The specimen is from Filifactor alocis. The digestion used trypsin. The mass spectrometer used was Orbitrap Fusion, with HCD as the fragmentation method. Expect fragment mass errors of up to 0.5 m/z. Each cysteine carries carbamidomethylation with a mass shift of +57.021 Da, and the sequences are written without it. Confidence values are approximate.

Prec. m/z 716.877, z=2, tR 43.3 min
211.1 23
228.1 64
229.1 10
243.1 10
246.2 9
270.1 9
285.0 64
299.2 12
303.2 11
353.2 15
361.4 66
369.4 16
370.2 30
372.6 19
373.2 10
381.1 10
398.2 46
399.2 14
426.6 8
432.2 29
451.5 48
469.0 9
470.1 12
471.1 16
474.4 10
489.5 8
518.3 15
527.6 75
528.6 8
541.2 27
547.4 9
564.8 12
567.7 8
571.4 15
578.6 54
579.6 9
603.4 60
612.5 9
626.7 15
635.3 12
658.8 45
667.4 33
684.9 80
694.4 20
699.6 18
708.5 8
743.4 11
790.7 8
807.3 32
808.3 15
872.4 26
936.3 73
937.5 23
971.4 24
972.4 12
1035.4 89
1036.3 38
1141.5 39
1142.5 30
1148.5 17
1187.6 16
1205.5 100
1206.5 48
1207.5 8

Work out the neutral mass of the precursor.
It comes to 1431.739 Da, via (m/z − 1.00728) × 2.

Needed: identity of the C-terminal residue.
Lysine (K).

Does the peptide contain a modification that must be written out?
Yes. On the peptide: oxidation on M8.

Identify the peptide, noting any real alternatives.
* VQGLVEIM(ox)DERK 99%

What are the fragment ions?
y2 = 303.2, y3 = 432.2, y6 = 807.3, y7 = 936.3, y8 = 1035.4, y8++ = 518.3, y9 = 1148.5, y10 = 1205.5, y10++ = 603.4, y11++ = 667.4, b2 = 228.1, b3 = 285.0, b4 = 398.2, y10-H2O = 1187.6, b2-NH3 = 211.1, b4-NH3 = 381.1, b4 13C = 399.2, y6 13C = 808.3, y7 13C = 937.5, y8 13C = 1036.3, y10 13C = 1206.5

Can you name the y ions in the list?
y2, y3, y6, y7, y8, y9, y10 and y11.

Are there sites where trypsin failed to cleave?
1, C-terminal to R11.